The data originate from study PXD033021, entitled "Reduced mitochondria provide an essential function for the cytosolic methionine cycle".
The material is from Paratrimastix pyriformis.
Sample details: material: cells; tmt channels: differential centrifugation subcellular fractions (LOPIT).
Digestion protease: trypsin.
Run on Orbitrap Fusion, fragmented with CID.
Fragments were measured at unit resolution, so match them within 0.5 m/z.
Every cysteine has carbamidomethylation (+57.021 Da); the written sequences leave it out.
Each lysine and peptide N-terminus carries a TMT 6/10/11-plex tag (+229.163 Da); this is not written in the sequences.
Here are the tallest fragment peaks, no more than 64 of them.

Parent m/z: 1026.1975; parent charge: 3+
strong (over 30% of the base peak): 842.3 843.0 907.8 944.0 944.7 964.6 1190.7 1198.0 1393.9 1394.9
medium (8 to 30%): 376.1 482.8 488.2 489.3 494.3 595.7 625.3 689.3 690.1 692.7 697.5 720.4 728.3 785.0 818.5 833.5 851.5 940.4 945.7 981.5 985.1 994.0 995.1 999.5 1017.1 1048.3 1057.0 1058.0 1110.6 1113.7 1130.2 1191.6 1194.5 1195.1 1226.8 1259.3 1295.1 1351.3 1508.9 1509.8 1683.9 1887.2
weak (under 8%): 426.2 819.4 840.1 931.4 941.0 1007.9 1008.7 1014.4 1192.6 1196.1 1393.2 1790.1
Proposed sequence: EEHPELPEPPALDPVSEYEEALK - high, 99%
Molecular formula: C133[13C]8H216N28[15N]2O46
Monoisotopic mass: 3075.5694 Da
Share of listed intensity explained: 70%
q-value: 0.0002
Precursor neutral mass: 3075.571 Da
Stretches of unproven order: E1-E2, P4-E5, P10-A11, P14-V15, A21-L22
Peak identities: y1 376.1, y4 689.3, y5 818.5, y6 981.5, y7 1110.6, y8 1198.0, y10 1393.9, y10(2+) 697.5, y11 1508.9, y14 1790.1, y15 1887.2, y15(2+) 944.0, y16(2+) 1008.7, y17(2+) 1057.0, y18(2+) 1113.7, y20(2+) 1226.8, b2 488.2, b3 625.3, b5 851.5, b5(2+) 426.2, b6 964.6, b6(2+) 482.8, b8 1190.7, b8(2+) 595.7, b11(2+) 728.3, b12(2+) 785.0, b13 1683.9, b13(2+) 842.3, b15(2+) 940.4, b18(2+) 1130.2, b19(2+) 1194.5, b20(2+) 1259.3, b22(2+) 1351.3, y16-H2O(2+) 999.5, b15-H2O(2+) 931.4, b5-H2O or b13-H2O(2+) 833.5, y17-H2O(2+) or b17(2+) 1048.3, y5 13C 819.4, b8 13C 1191.6, y10 13C 1394.9, y11 13C 1509.8